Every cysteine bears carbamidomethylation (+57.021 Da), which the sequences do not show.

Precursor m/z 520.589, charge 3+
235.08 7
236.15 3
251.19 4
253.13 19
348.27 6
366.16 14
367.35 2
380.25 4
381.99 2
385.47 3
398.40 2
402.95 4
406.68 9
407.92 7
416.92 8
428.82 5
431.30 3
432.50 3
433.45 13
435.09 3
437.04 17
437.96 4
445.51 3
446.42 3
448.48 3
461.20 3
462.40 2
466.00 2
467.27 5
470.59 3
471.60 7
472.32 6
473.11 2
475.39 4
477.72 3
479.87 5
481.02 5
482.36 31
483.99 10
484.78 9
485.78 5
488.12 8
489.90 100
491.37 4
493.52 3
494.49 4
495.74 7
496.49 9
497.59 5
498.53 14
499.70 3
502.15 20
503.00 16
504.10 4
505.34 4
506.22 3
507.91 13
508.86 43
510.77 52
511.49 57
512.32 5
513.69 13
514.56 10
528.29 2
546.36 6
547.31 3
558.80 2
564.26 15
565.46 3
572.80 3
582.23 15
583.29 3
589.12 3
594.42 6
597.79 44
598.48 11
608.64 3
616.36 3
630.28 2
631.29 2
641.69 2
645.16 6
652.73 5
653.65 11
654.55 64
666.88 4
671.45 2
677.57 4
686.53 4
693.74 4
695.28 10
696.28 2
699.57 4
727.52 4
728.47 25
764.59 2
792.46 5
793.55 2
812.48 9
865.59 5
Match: DHISEIHGCISTGK[+6.0201], firm
Chemical formula: C58[13C]6H104N20O23S
Cleavages seen: 8 of 13
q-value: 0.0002
Protein match: Serine/threonine-protein kinase RIO1 (Riok1, Q922Q2)
Position in protein: 176-189
Precursor neutral mass: 1558.745 Da
Ions assigned:
mz,ion
511.49,y5
671.45,y6
728.47,y7
433.45,y8^2
489.90,y9^2
597.79,y11^2
654.55,y12^2
482.36,y13^3
253.13,b2
366.16,b3
582.23,b5
564.26,b5-H2O
695.28,b6 or b13-H2O^2
367.35,b3 13C
512.32,y5 13C
565.46,b5-H2O 13C
583.29,b5 13C

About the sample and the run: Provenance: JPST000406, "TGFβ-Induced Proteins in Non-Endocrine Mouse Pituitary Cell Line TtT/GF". Taxonomy: Mus musculus. Enzyme used for proteolysis: trypsin. Tandem mass spectra were obtained on LTQ Orbitrap. Fragment tolerance: 0.5 m/z.